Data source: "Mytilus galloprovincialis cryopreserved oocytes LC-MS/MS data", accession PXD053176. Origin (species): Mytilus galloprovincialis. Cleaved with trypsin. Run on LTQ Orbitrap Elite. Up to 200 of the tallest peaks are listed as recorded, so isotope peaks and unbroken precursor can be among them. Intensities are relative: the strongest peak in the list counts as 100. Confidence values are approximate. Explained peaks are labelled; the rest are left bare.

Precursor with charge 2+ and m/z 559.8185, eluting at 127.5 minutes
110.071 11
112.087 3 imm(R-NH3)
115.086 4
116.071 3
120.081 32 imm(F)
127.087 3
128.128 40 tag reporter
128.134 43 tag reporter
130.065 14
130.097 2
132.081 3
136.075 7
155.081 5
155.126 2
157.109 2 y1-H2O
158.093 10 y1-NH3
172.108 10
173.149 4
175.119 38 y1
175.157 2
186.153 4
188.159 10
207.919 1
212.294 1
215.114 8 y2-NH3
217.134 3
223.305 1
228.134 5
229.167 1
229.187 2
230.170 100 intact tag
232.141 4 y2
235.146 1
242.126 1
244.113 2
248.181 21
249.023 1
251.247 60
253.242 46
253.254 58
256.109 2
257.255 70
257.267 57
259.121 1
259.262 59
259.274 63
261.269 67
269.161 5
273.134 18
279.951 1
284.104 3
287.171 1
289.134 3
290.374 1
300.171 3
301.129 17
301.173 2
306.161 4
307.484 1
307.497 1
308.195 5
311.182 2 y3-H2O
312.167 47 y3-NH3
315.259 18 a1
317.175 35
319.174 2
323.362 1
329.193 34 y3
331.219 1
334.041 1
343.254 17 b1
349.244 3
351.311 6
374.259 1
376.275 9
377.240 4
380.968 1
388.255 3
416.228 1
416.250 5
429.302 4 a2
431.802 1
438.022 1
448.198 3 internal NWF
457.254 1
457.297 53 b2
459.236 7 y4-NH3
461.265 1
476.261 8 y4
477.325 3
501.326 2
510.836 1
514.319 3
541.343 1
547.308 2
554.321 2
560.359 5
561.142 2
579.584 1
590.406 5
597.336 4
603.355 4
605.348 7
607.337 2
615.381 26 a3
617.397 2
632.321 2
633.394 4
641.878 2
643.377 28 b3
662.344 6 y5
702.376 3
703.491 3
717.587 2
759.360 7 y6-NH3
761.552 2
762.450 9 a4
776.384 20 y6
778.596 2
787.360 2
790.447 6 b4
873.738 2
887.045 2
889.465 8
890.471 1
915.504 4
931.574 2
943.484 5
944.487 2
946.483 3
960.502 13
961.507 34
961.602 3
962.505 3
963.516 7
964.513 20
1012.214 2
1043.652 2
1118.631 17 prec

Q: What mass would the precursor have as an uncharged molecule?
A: (m/z − 1.00728) × 2 = 1117.622 Da.

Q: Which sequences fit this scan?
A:
- (+229.16)-INWFPGR - confident

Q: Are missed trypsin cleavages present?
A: None.

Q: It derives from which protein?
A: Contactin 1 (MGAL_10B053226, A0A8B6GW36), residues 793 to 799.

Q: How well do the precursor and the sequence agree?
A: By calculation the m/z is 559.8191, which means an error of -1.0 ppm.

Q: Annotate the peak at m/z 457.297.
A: The peak at m/z 457.297 is the ion b2, which here means the first 2 residues (IN), charge 1+.